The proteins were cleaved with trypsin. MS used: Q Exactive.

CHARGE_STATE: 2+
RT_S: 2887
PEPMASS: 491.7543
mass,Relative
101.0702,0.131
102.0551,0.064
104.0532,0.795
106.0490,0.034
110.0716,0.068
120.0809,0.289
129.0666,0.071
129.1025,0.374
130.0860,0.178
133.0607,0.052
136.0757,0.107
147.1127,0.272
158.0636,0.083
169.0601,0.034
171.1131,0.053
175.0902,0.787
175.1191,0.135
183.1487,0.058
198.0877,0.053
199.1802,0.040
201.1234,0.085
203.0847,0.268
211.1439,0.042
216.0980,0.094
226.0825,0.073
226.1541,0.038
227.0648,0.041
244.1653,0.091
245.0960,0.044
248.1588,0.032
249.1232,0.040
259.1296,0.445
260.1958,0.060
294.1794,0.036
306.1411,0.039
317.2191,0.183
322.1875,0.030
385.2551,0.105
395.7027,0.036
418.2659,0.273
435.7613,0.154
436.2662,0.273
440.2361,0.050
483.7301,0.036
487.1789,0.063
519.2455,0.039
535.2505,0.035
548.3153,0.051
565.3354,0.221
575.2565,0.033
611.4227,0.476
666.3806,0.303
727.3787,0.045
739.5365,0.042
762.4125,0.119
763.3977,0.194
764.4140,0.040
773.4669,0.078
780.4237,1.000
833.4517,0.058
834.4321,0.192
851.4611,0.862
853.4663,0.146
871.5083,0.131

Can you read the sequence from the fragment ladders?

The precursor's neutral mass is 981.494 Da, given m/z 491.7543 and charge 2+.

y series, read from the C-terminus, starting from water plus a proton (19.018):
y1 147.1127: +128.0949 = K
y2 260.1958: +113.0831 = L/I
y3 317.2191: +57.0233 = G
y4 418.2659: +101.0468 = T
y5 565.3354: +147.0695 = F
y6 666.3806: +101.0452 = T
y7 780.4237: +114.0431 = N
y8 851.4611: +71.0374 = A
From the final y ion to the whole peptide (MH+): 131.04 = M

Assigned peptide MANTFTGLK, theoretical mass 981.495 Da. These steps cannot tell L from I.

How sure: 99%
Peaks accounted for: 147.11 [y1], 260.20 [y2], 317.22 [y3], 418.27 [y4], 565.34 [y5], 666.38 [y6], 780.42 [y7], 851.46 [y8], 203.08 [b2], 129.10 [y1-H2O], 130.09 [y1-NH3], 201.12 [y4-NH3^2+], 762.41 [y7-H2O], 763.40 [y7-NH3], 833.45 [y8-H2O], 834.43 [y8-NH3], 175.09 [a2], 171.11 [internal GL], 198.09 [internal NT-H2O], 216.10 [internal NT], 249.12 [internal TF], 104.05 [immonium M], 120.08 [immonium F]